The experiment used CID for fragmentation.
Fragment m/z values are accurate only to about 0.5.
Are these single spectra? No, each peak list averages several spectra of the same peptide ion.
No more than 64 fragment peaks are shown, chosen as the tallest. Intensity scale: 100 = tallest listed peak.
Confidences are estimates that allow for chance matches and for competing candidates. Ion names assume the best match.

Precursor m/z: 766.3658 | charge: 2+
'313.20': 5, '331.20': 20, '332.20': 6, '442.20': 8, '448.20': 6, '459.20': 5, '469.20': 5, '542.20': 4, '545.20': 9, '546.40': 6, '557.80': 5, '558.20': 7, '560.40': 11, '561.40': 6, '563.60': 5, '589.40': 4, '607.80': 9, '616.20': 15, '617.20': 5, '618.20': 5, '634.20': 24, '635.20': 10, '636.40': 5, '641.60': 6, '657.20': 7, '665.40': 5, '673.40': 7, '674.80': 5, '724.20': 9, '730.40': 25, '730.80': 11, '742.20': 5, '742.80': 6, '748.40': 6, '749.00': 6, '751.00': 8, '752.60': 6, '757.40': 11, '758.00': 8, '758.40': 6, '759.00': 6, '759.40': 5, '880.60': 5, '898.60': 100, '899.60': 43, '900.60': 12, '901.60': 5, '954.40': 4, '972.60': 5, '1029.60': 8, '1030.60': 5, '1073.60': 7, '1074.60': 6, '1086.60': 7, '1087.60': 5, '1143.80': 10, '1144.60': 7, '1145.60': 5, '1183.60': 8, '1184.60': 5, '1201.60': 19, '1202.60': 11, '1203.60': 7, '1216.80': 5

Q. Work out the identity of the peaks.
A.
mz,ion
331.20,y3
459.20,y4
560.40,y5
673.40,y6
898.60,y8
1029.60,y9
1086.60,y10
1143.80,y11
607.80,y12++
634.20,b7
972.60,b10
1073.60,b11
1201.60,b12
313.20,y3-H2O
442.20,y4-NH3
880.60,y8-H2O
616.20,b7-H2O
954.40,b10-H2O
1183.60,b12-H2O
757.40,parent-H2O++
617.20,b7-H2O iso1
635.20,b7 iso1
899.60,y8 iso1
1030.60,y9 iso1
1074.60,b11 iso1
1087.60,y10 iso1
1202.60,b12 iso1

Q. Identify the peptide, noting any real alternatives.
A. MADAGGMPQLTQPSK
Conf.: secure, 99%
Alternatives: n/a

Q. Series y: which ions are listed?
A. y3, y4, y5, y6, y8, y9, y10, y11 and y12.

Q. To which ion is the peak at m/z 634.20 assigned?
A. m/z 634.20 = b7; the first 7 residues (MADAGGM), charge 1+.

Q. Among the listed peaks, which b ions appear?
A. b7, b10, b11 and b12.